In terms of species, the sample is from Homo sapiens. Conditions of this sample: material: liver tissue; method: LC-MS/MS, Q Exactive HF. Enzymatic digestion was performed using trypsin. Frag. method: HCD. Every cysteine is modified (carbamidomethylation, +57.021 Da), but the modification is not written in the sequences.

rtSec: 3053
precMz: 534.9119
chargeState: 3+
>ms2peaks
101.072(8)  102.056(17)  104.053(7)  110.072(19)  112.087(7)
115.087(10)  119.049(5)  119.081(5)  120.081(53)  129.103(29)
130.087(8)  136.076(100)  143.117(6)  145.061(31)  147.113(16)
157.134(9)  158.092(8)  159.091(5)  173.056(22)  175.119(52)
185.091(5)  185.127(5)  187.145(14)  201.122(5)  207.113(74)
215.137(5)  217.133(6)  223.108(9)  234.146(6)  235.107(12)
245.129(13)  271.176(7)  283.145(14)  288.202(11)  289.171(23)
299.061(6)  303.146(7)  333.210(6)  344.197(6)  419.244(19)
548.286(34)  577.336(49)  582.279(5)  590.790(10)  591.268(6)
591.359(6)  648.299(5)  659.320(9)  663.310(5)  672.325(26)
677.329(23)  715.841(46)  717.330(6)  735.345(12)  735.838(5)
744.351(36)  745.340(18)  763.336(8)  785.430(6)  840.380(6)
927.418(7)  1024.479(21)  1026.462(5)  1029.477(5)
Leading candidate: N(deam)GSYRPSYEEMLR - 99%
Mods: deamidation on N1
Molecular formula: C68H103N19O24S
Share of listed intensity explained: 51%
Cleavages seen: 12 of 12
Fragment matches:
mz,ion
102.056,immonium E
104.053,immonium M
112.087,immonium R-NH3
136.076,immonium Y
145.061,a2
158.092,y1-NH3
173.056,b2
175.119,y1
185.091,int PS
271.176,y2-NH3
288.202,y2
419.244,y3
548.286,y4
582.279,y9-NH3^2+
590.790,y9^2+
659.320,y5-H2O
672.325,y10^2+
677.329,y5
715.841,y11^2+
735.345,y12-H2O^2+
735.838,y12-NH3^2+
744.351,y12^2+
763.336,b7
927.418,y7
1024.479,y8